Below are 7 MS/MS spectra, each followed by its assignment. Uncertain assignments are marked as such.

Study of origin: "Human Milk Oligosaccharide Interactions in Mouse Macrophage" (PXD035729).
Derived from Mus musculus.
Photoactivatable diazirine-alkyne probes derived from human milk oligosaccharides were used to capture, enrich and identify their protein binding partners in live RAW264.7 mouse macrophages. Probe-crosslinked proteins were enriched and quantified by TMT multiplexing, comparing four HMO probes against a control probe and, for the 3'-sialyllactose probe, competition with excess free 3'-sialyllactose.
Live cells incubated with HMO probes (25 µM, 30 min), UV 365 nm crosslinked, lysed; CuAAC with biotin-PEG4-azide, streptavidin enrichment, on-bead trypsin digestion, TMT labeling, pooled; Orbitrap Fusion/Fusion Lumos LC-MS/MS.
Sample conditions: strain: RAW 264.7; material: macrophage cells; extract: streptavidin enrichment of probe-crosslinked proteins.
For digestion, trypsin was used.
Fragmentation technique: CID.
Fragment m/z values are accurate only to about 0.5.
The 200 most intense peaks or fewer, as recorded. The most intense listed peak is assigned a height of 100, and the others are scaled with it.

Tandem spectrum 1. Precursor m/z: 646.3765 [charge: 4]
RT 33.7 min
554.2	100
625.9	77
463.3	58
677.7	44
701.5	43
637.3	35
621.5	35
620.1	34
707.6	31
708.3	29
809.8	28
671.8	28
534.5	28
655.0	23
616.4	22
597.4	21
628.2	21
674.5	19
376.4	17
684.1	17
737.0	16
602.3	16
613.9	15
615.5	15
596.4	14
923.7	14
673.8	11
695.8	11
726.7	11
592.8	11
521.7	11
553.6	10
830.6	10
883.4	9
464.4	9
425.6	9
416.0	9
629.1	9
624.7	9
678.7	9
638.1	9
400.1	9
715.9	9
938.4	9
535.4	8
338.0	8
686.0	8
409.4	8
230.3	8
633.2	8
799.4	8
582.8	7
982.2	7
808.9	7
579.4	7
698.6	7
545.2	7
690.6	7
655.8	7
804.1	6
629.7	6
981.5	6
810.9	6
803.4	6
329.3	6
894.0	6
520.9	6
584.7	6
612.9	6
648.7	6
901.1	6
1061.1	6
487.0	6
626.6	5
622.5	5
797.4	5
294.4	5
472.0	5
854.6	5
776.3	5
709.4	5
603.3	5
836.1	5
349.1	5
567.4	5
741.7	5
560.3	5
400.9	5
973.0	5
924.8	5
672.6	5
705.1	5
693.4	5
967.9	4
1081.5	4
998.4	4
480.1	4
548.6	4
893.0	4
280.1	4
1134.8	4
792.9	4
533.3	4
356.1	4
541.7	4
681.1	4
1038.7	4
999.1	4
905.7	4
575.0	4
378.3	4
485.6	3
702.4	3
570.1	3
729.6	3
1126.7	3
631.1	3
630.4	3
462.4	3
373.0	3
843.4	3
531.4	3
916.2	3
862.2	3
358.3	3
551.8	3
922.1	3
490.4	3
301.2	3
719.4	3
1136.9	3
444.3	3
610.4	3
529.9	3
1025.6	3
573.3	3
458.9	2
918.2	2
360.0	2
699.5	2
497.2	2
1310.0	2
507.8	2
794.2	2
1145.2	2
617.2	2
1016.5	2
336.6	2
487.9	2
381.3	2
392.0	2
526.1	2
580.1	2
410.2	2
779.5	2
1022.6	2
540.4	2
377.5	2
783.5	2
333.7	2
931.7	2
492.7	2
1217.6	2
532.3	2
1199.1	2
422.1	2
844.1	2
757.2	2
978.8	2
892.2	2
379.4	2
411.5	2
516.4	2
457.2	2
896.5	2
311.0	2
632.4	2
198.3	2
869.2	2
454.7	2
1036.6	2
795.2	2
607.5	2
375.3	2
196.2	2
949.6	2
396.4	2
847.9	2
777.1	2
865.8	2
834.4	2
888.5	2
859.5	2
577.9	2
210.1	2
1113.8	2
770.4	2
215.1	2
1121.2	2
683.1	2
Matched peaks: 376.4 y1+; 377.5 y1+ 13C; 463.3 y2+; 464.4 y2+ 13C; 534.5 y3+; 535.4 y3+ 13C; 554.2 b9+++; 602.3 b11+++; 621.5 y4+; 622.5 y4+ 13C; 625.9 b12+++; 637.3 b5++; 684.1 b14+++; 707.6 b15+++; 830.6 b9++; 883.4 y14++; 938.4 b12++; 1038.7 y9+
Proposed peptides:
  (+229.16)-K(+229.16)TEVK(+229.16)PSSN(+0.98)GSASSASK(+229.16) (prob. 0.95)
Intensity explained: 31%
Stretches of unproven order: K1-E3, V4-K5, P6-S8, G10-S11

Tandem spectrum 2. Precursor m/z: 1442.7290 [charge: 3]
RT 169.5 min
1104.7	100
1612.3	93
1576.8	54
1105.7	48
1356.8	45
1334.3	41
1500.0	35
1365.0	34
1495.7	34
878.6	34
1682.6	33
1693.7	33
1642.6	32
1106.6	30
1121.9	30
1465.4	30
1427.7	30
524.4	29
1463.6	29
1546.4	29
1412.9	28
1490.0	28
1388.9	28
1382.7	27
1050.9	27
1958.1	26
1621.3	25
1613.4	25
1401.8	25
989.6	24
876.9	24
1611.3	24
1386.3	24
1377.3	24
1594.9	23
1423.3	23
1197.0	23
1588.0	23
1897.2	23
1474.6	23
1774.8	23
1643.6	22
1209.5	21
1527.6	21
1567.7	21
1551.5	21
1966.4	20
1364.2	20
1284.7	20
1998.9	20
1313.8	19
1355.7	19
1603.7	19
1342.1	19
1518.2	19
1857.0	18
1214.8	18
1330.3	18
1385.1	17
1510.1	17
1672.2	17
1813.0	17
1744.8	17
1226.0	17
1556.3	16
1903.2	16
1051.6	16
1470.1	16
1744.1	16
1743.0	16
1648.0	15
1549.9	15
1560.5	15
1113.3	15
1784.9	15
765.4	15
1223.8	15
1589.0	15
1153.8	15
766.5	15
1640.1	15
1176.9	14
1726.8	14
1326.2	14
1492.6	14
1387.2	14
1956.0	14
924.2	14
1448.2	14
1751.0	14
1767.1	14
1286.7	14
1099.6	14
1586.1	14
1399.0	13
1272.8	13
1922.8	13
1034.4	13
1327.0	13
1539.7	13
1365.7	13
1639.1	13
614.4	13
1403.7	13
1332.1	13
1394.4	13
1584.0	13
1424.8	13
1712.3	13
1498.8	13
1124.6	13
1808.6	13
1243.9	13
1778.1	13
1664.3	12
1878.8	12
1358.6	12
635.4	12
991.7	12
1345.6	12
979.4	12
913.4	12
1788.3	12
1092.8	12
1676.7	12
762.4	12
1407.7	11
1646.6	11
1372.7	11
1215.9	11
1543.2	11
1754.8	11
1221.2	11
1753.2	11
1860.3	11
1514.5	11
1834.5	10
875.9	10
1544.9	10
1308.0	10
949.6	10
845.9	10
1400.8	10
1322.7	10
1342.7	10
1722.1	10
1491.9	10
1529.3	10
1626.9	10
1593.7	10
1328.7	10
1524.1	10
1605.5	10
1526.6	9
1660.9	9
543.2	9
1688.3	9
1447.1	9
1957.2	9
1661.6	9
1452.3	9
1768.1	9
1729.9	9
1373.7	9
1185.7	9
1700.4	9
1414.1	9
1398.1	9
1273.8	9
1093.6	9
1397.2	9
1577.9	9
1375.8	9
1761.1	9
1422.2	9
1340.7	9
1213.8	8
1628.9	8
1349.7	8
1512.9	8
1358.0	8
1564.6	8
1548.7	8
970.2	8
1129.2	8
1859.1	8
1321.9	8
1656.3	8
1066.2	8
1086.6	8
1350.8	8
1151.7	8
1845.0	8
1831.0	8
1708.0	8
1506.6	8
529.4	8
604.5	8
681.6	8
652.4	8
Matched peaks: 524.4 y4+; 614.4 b4+; 652.4 y5+; 765.4 y6+; 878.6 y7+; 949.6 y8+; 989.6 b7+; 1104.7 b8+; 1105.7 b8+ 13C; 1213.8 y10+; 1272.8 b10+; 1273.8 b10+ 13C; 1284.7 y11+; 1355.7 y12+; 1400.8 b11+; 1584.0 y14+; 1612.3 y30++; 1639.1 b29++; 1743.0 b14+; 1744.1 b14+ 13C; 1857.0 b15+ or y34++; 1956.0 b16+
Proposed peptides:
  (+229.16)-ALEAFDLDPAQWGVNVQPYSGSPAN(+0.98)LAAYTALLQPHDR (prob. 0.25)
  (+229.16)-ALEAFDLDPAQWGVN(+0.98)VQPYSGSPANLAAYTALLQPHDR (prob. 0.15)
  (+229.16)-ALEAFDLDPAQWGVNVQ(+0.98)PYSGSPANLAAYTALLQPHDR (prob. 0.10)
  (+229.16)-ALEAFDLDPAQWGVNVQPYSGSPANLAAYTALLQ(+0.98)PHDR (prob. 0.10)
The fragments leave the site open.

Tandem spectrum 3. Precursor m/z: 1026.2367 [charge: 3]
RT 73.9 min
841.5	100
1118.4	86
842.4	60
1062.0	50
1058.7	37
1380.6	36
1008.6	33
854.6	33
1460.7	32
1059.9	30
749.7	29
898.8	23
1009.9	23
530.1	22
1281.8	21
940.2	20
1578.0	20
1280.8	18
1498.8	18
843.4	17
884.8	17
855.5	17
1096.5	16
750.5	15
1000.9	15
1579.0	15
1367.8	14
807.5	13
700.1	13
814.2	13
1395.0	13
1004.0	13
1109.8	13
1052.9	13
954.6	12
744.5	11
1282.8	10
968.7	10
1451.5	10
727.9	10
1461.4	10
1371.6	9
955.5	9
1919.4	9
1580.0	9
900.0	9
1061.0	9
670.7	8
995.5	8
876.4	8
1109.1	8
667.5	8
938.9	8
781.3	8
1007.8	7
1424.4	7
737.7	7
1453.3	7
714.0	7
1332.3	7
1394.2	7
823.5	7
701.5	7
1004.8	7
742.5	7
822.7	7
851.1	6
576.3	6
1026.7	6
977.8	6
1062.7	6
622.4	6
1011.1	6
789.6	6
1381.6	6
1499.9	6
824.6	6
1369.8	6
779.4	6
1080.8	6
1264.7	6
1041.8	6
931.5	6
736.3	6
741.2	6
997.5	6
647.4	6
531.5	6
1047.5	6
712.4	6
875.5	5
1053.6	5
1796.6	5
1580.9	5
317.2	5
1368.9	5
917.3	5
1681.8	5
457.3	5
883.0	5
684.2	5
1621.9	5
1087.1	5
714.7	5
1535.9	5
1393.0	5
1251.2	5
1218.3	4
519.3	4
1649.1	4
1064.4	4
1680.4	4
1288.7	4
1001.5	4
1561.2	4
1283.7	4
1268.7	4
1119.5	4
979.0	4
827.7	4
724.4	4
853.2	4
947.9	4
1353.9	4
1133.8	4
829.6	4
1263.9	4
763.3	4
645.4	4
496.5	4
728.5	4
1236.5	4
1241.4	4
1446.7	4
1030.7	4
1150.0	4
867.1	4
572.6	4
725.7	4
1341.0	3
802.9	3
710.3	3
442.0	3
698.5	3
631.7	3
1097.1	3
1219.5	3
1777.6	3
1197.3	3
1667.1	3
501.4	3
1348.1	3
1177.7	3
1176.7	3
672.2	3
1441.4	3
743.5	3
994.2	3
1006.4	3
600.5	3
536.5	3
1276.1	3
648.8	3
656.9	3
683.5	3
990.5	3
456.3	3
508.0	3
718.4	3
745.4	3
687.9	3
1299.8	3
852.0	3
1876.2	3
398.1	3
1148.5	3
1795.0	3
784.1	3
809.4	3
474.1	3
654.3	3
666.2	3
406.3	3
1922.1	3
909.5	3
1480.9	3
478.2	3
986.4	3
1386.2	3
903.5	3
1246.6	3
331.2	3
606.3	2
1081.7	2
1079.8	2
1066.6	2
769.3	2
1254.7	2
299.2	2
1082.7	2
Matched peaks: 317.2 b1+; 519.3 y4+; 530.1 b6++; 576.3 y5+; 600.5 b4+; 647.4 y6+; 670.7 b9++; 701.5 b5+; 744.5 y7+; 745.4 y7+ 13C; 749.7 b11++; 841.5 y8+; 842.4 y8+ 13C; 854.6 b13++; 954.6 y9+; 955.5 y9+ 13C; 1008.6 y20++; 1058.7 b6+; 1059.9 b6+ 13C; 1109.1 b18-H2O++ or b18-NH3++; 1280.8 y12+; 1367.8 y13+; 1368.9 y13+ 13C; 1578.0 y15+ or b12-NH3+; 1795.0 b14+
Proposed peptides:
  (+229.16)-SPSVTK(+229.16)PPSGTPLSPTQLPPAGTENR isolated at M+2 (prob. 0.98)
Intensity explained: 28%
Stretches of unproven order: P2-V4, P7-S9, G10-T11, P12-L13, P15-Q17, T23-R26

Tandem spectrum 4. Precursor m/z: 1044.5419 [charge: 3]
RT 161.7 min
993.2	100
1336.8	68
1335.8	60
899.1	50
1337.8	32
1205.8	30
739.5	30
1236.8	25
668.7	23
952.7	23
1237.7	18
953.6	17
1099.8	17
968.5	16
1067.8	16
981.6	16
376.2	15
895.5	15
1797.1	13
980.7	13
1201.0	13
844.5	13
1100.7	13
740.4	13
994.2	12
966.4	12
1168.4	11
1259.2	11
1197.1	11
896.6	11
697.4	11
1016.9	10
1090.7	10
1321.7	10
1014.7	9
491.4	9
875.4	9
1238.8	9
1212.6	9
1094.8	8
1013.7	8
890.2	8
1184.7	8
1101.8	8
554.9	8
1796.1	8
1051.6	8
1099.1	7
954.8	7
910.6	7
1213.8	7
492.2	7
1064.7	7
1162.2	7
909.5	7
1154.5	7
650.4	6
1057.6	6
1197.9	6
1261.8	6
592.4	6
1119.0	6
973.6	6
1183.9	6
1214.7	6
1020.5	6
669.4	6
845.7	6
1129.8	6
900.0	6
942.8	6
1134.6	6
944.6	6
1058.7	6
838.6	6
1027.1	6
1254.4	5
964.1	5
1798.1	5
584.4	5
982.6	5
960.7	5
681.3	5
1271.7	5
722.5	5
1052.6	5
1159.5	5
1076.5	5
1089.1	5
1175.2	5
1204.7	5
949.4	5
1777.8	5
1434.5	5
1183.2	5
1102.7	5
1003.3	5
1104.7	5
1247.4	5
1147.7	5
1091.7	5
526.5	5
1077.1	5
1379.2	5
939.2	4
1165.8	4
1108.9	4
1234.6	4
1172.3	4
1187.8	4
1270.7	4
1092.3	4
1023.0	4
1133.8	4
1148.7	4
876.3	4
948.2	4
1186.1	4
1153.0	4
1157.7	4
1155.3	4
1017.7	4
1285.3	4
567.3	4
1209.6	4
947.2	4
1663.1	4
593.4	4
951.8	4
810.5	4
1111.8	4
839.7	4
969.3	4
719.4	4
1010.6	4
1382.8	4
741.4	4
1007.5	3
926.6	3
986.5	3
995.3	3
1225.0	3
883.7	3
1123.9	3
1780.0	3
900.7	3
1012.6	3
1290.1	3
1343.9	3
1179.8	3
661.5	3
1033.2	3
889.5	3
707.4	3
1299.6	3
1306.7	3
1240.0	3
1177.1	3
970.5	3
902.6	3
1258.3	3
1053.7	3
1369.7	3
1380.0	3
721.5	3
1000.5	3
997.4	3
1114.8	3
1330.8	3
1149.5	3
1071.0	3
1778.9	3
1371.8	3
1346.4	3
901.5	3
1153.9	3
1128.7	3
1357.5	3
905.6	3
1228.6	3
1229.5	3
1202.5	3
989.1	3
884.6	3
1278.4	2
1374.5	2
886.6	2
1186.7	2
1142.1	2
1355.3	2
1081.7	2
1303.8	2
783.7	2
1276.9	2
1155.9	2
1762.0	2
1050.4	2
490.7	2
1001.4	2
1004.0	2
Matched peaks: 376.2 y1+; 491.4 y2+; 592.4 y3+; 650.4 b3+; 668.7 b10++; 739.5 y4+; 740.4 y4+ 13C; 810.5 b4+; 838.6 y5+; 839.7 y5+ 13C; 875.4 b14++; 890.2 y15-H2O++; 895.5 y6+; 896.6 y6+ 13C; 899.1 y15++; 909.5 b5+; 952.7 y7+; 953.6 y7+ 13C; 980.7 b6+; 1051.6 b7+; 1052.6 b7+ 13C; 1067.8 y19-H2O++; 1090.7 b18++ or b8-H2O+; 1099.8 y8+; 1100.7 y8+ 13C; 1197.1 b21++; 1212.6 y9+; 1213.8 y9+ 13C; 1236.8 b9+; 1237.7 b9+ 13C; 1335.8 b10+; 1382.8 y11+; 1797.1 y15+; 1798.1 y15+ 13C
Proposed peptides:
  (+229.16)-AYWC(+57.02)VAAGQVPDN(+0.98)SGLLFGGVFTDK(+229.16) (prob. 0.85)
Intensity explained: 33%
Stretches of unproven order: A1-W3, G8-Q9, P11-S14, G15-L16

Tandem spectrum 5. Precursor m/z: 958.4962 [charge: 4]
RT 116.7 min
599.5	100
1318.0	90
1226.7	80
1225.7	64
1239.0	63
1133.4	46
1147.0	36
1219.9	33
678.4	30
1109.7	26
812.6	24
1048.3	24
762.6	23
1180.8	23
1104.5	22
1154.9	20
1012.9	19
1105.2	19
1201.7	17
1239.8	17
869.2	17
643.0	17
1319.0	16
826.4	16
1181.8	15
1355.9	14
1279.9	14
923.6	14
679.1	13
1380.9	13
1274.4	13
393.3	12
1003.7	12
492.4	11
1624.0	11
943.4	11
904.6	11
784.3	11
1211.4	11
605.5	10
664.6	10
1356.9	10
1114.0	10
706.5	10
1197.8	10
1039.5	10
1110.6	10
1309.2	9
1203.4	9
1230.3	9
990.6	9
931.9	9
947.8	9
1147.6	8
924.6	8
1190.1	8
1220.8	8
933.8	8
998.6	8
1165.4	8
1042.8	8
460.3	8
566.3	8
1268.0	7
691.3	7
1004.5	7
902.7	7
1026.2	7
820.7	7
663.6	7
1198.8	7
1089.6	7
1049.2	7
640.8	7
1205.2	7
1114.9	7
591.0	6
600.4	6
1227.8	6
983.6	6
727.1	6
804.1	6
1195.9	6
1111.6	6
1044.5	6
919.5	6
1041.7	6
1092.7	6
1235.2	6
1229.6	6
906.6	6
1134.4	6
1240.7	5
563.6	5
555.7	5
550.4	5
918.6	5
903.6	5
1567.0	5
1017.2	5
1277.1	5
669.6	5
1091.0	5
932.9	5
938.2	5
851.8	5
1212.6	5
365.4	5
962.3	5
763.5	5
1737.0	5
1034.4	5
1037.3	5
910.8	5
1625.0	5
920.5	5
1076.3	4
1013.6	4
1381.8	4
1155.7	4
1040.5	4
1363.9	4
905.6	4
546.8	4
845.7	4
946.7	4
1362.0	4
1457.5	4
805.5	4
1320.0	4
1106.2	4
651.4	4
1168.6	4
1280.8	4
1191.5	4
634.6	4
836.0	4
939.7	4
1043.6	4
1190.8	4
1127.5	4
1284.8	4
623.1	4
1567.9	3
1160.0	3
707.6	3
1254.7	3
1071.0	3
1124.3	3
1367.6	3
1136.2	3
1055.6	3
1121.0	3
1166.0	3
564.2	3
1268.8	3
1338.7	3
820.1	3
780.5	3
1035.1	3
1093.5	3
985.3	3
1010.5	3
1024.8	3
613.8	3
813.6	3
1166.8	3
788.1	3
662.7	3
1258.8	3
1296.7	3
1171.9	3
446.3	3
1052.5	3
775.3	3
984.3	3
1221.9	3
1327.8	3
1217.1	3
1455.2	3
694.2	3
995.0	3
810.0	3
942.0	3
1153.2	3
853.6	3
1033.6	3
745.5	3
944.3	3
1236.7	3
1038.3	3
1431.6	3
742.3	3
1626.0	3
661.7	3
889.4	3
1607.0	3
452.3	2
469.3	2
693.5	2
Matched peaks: 393.3 b1+; 452.3 y3+; 492.4 b2+; 566.3 y4+; 599.5 b8++; 605.5 b3+; 643.0 b9++; 678.4 b10++ or a4+; 706.5 b4+; 707.6 b4+ 13C; 762.6 b12++; 784.3 y10++; 812.6 y11++; 826.4 y21+++; 869.2 y12++; 904.6 y13++; 919.5 b6+; 923.6 y5+; 924.6 y5+ 13C; 933.8 b16++; 1003.7 b18-H2O++; 1012.9 b18++; 1048.3 b19++; 1109.7 y6+; 1110.6 y6+ 13C; 1114.0 y29+++; 1133.4 b21++; 1147.0 y30+++; 1154.9 y19++; 1180.8 y7+; 1181.8 y7+ 13C; 1190.1 y20++; 1197.8 b8+; 1198.8 b8+ 13C; 1219.9 b30+++; 1225.7 b22++; 1239.0 y21++; 1274.4 y22++; 1279.9 y8+; 1280.8 y8+ 13C; 1284.8 b9+; 1318.0 y23++; 1355.9 b10+; 1356.9 b10+ 13C; 1380.9 y9+; 1381.8 y9+ 13C; 1624.0 y11+; 1625.0 y11+ 13C
Proposed peptides:
  (+229.16)-YVLTGRYDSAPAT(-18.01)DGSGTALGWTVAWK(+229.16)NNYR (prob. 0.50)
  (+229.16)-YVLTGRYDSAPATD(-18.01)GSGTALGWTVAWK(+229.16)NNYR (prob. 0.25)
  (+229.16)-YVLTGRYDSAPATDGS(-18.01)GTALGWTVAWK(+229.16)NNYR (prob. 0.05)
The fragments leave the site open.

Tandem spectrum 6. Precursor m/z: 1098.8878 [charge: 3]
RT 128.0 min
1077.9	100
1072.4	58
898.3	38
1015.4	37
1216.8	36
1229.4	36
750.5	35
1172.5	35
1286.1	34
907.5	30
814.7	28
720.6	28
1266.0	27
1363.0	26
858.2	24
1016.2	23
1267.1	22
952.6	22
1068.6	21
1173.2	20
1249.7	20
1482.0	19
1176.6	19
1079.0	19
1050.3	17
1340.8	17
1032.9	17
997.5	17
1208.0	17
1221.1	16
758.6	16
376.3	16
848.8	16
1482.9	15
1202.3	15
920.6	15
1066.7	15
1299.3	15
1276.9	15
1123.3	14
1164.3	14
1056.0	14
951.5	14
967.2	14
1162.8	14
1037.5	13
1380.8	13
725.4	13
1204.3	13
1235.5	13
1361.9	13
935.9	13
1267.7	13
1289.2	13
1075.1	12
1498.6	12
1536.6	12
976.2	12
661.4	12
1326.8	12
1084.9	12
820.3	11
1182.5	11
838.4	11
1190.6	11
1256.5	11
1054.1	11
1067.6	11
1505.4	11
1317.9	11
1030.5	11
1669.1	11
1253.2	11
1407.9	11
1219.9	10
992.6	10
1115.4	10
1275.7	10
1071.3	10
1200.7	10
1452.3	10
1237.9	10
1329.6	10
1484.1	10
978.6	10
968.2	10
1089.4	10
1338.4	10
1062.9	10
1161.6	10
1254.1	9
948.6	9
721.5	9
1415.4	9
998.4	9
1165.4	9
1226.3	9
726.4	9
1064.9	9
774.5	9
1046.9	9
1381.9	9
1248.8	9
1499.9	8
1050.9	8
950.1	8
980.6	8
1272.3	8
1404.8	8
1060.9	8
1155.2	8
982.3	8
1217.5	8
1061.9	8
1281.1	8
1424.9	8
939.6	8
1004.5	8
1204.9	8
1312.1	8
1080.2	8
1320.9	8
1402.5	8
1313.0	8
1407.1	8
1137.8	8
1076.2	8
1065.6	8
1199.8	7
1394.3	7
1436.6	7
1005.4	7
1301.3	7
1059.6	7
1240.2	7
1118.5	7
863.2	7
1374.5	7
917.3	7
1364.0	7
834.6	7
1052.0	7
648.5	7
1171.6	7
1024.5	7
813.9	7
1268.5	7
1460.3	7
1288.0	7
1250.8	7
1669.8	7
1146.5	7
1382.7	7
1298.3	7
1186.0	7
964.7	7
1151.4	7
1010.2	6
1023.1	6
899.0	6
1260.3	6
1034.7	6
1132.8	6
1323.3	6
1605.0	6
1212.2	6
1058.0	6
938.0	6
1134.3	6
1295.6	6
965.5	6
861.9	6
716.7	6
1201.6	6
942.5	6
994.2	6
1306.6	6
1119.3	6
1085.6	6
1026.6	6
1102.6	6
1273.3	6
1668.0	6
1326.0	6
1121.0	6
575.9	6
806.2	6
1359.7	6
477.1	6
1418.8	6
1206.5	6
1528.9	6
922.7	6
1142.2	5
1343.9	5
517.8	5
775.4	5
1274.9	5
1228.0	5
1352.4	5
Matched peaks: 376.3 y3+; 720.6 b4+; 721.5 b4+ 13C; 725.4 y6+; 750.5 b11++; 814.7 b12++; 834.6 y15++; 838.4 y7+; 858.2 b13++; 920.6 b6+; 951.5 y8+; 967.2 y17++; 1015.4 b16++ or y18-NH3++; 1050.9 y9+; 1052.0 y9+ 13C; 1172.5 b19++; 1229.4 b20++; 1248.8 y11-NH3+; 1249.7 b9+; 1250.8 b9+ 13C; 1266.0 y11+; 1267.1 y11+ 13C; 1286.1 b21++; 1329.6 b22++; 1363.0 b10+; 1364.0 b10+ 13C; 1380.8 y12+; 1381.9 y12+ 13C; 1482.0 y13+ or b11-H2O+; 1484.1 y26++; 1499.9 b11+; 1668.0 y15+
Proposed peptides:
  (+229.16)-VLYDAEISQ(+0.98)IHQSVTDTNVILSM(+15.99)DNSR (prob. 0.90)
Intensity explained: 24%
Stretches of unproven order: L2-D4, A5-E6, I7-Q9, V14-T15, T17-N18, M23-D24, N25-R27

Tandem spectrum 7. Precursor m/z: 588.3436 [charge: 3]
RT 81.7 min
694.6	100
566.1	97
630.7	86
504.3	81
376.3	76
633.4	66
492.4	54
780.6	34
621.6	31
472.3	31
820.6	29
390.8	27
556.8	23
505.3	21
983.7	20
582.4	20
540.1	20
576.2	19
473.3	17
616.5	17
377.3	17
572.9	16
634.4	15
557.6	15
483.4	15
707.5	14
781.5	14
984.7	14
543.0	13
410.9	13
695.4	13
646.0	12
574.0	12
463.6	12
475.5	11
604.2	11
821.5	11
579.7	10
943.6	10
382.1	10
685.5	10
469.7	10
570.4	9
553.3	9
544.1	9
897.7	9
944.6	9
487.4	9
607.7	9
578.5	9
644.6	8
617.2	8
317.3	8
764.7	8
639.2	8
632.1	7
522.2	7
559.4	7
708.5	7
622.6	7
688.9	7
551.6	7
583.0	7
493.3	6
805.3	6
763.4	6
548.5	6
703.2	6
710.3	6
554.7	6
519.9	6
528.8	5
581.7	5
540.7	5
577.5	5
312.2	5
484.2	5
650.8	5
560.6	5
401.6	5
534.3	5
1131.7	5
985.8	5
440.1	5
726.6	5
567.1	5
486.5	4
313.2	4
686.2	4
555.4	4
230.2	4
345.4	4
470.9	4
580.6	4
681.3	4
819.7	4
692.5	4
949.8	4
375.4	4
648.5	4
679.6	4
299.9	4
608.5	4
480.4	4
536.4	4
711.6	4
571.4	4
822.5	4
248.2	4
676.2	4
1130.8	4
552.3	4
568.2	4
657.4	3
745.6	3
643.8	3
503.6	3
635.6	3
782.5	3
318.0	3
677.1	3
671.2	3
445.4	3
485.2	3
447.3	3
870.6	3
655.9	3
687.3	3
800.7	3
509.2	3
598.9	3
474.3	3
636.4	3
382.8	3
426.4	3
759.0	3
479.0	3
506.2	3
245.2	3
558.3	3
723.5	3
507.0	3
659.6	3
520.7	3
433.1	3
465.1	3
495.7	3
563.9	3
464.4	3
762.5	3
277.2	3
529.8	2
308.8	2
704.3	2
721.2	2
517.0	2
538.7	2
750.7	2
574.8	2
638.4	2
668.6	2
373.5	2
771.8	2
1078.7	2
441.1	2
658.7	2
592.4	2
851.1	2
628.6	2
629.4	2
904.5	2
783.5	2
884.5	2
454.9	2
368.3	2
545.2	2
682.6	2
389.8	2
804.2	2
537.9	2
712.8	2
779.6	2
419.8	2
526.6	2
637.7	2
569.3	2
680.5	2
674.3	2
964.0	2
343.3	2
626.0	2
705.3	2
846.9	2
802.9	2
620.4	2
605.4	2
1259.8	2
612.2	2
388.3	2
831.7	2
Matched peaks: 376.3 y1+; 377.3 y1+ 13C; 390.8 y4++; 410.9 b5++; 472.3 y5++; 483.4 b6-H2O++; 487.4 y2-NH3+; 492.4 b6++; 504.3 y2+; 505.3 y2+ 13C; 566.1 b7++; 578.5 y7++; 582.4 precursor-H2O+++; 621.6 b8-H2O++ or y8++; 630.7 b8++; 633.4 y3+; 634.4 y3+ 13C; 685.5 b9-H2O++; 694.6 b9++; 707.5 b4+; 708.5 b4+ 13C; 780.6 y4+; 781.5 y4+ 13C; 820.6 b5+; 821.5 b5+ 13C; 943.6 y5+; 983.7 b6+; 984.7 b6+ 13C; 1130.8 b7+; 1259.8 b8+
Proposed peptides:
  K(+229.16)YSVLYFEQK(+229.16) (prob. 0.90)
  (+229.16)-KYSVLYFEQK(+229.16) (prob. 0.05)
The fragments leave the site open.
Intensity explained: 53%
Stretches of unproven order: K1-S3